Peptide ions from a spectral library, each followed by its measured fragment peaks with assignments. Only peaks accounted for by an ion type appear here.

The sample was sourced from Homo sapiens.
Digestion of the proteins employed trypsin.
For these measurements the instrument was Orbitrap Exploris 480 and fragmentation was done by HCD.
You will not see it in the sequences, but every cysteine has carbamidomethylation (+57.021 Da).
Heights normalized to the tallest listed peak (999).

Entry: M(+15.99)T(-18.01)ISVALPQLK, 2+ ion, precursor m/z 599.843
129.101;485 <y1-H2O>
130.085;248 <y1-NH3>
147.112;433 <y1>
203.084;68 <a2>
231.077;87 <b2>
242.185;72 <y2-H2O>
258.145;51 <internal-SVA>
260.195;295 <y2>
339.202;138 <internal-LPQ>
371.228;63 <y3-NH3>
485.306;438 <y4>
530.261;58 <b5>
591.334;53 <p-NH3 2+>
669.426;54 <y6>
714.381;999 <b7>
768.486;45 <y7>
855.516;78 <y8>
911.495;74 <a9>
939.492;258 <b9>
968.604;42 <y9>
1052.570;59 <b10>
Conf.: 90%

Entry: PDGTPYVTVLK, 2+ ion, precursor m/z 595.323
129.102;274 <y1-H2O>
130.085;214 <y1-NH3>
136.075;74 <imm. Y>
147.112;393 <y1>
173.127;55 <internal-VT-CO>
185.091;527 <a2>
201.122;115 <internal-VT>
213.086;655 <b2>
233.127;170 <internal-PY-CO>
242.184;53 <y2-H2O>
260.195;300 <y2>
261.122;329 <internal-PY>
270.107;532 <b3>
343.159;143 <a4>
353.143;263 <b4-H2O>
359.263;131 <y3>
360.190;387 <internal-PYV>
371.154;320 <b4>
460.311;358 <y4>
461.238;297 <internal-TPYV>
559.378;155 <y5>
560.300;188 <internal-PYVTV>
586.313;65 <p-H2O 2+>
631.266;105 <b6>
673.390;103 <internal-PYVTVL>
712.324;56 <b7-H2O>
722.442;85 <y6>
730.334;53 <b7>
813.368;156 <b8-H2O>
819.492;999 <y7>
831.382;52 <b8>
977.560;237 <y9>
1074.579;65 <y10-H2O>
1092.589;374 <y10>
Conf.: 99%

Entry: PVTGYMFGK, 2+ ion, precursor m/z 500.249
120.080;155 <imm. F>
129.101;141 <y1-H2O>
130.085;80 <y1-NH3>
136.075;143 <imm. Y>
147.112;96 <y1>
159.075;19 <internal-TG>
169.132;999 <a2>
173.128;31 <internal-VT-CO>
186.123;52 <y2-H2O>
197.127;221 <b2>
201.123;39 <internal-VT>
204.133;182 <y2>
221.089;25 <internal-GY>
251.120;40 <internal-MF-CO>
279.116;23 <internal-MF>
280.164;14 <b3-H2O>
295.109;27 <internal-YM>
298.176;35 <b3>
322.137;240 <internal-TGY>
351.201;307 <y3>
352.129;50 <internal-GYM>
355.197;29 <b4>
421.204;25 <internal-VTGY>
453.179;52 <internal-TGYM>
482.240;174 <y4>
490.265;33 <a5>
518.259;28 <b5>
645.304;49 <y5>
702.320;114 <y6>
785.370;18 <y7-H2O>
803.371;395 <y7>
884.438;28 <y8-H2O>
902.436;128 <y8>
Conf.: 99%

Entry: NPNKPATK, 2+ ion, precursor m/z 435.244
129.102;527 <y1-H2O>
130.085;264 <y1-NH3>
147.112;384 <y1>
184.107;122 <a2>
195.075;213 <b2-NH3>
212.102;183 <b2>
230.149;65 <y2-H2O>
248.159;172 <y2>
270.143;91 <internal-PAT>
309.117;135 <b3-NH3>
319.195;63 <y3>
329.696;84 <y6 2+>
340.197;64 <internal-PNK>
369.218;104 <y7-H2O 2+>
369.712;176 <y7-NH3 2+>
378.222;999 <y7 2+>
398.237;82 <y4-H2O>
416.247;561 <y4>
426.238;107 <p-H2O 2+>
426.733;187 <p-NH3 2+>
437.212;65 <b4-NH3>
526.336;40 <y5-H2O>
544.344;216 <y5>
641.363;68 <y6-NH3>
658.385;343 <y6>
738.412;56 <y7-NH3>
755.436;215 <y7>
Conf.: 99%

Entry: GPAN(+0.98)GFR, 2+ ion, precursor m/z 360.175
112.086;162 <imm. R-NH3>
120.080;90 <imm. F>
127.086;999 <a2>
141.102;128 <internal-PA-CO>
155.081;620 <b2>
157.108;35 <y1-H2O>
158.091;160 <y1-NH3>
169.096;59 <internal-PA>
175.118;588 <y1>
198.123;24 <a3>
226.118;60 <b3>
305.159;47 <y2-NH3>
331.664;141 <y6 2+>
362.180;53 <y3-NH3>
379.207;561 <y3>
476.225;34 <y4-H2O>
477.207;107 <y4-NH3>
494.233;602 <y4>
565.269;964 <y5>
Conf.: 99%